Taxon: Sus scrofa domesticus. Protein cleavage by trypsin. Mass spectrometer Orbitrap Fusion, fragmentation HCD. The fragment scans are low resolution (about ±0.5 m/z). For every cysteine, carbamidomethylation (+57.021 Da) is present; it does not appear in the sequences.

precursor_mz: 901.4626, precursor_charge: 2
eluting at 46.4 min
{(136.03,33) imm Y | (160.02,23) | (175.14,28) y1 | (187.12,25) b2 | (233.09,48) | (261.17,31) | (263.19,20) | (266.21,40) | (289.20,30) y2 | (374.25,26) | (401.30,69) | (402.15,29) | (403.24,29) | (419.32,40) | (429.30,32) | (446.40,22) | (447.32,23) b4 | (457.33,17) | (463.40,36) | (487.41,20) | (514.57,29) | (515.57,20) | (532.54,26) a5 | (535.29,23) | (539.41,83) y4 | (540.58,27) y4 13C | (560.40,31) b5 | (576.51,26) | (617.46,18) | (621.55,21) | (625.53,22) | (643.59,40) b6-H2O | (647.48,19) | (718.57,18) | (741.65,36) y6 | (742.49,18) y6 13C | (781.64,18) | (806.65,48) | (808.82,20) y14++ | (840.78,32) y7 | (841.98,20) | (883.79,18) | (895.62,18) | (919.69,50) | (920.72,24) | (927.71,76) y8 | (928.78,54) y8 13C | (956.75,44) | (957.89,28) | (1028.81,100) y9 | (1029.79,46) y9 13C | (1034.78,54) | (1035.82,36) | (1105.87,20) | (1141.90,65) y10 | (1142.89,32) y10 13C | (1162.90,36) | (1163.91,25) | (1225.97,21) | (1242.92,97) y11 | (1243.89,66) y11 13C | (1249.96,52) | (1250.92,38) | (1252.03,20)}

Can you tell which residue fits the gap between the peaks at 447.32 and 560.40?
gap=113.08; residue=leucine or isoleucine (L/I); residue mass=113.08

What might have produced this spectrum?
EGPYLTLTSVSDHINR - 99%

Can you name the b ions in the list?
b2, b4 and b5.

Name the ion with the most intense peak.
That's y9 at m/z 1028.81, in other words the last 9 residues (TSVSDHINR), charge 1+.